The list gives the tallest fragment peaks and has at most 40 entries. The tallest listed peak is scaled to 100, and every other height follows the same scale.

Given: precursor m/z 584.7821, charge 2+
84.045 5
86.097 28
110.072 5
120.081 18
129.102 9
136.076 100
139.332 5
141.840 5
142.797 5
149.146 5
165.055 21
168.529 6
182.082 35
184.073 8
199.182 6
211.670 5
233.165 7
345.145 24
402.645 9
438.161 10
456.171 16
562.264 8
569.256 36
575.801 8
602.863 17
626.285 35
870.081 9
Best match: (-17.03)-QTENLGVVYY
Confidence: very strong, 99%
Not ruled out: none found
Mods: cyclisation to pyroglutamate on the N-terminus
Chemical formula: C54H77N11O18
Intensity explained: 65%
Bonds covered: 5 of 9
Source protein: DnaJ homolog subfamily B member 14 (DNAJB14, Q8TBM8)
Observed mass: 1167.550 Da
Peak labels:
* 84.045 = a1+
* 86.097 = immonium L/I
* 136.076 = immonium Y
* 182.082 = y1+
* 345.145 = y2+
* 438.161 = b4-H2O+
* 456.171 = b4+
* 569.256 = b5+
* 626.285 = b6+

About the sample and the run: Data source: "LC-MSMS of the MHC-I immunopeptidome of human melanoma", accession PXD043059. Sampled organism(s): Homo sapiens. Sample conditions: extract: MHC class I immunoprecipitated peptides. Keep in mind that nobody digested this sample with a protease before measuring it. Acquisition was done on orbitrap.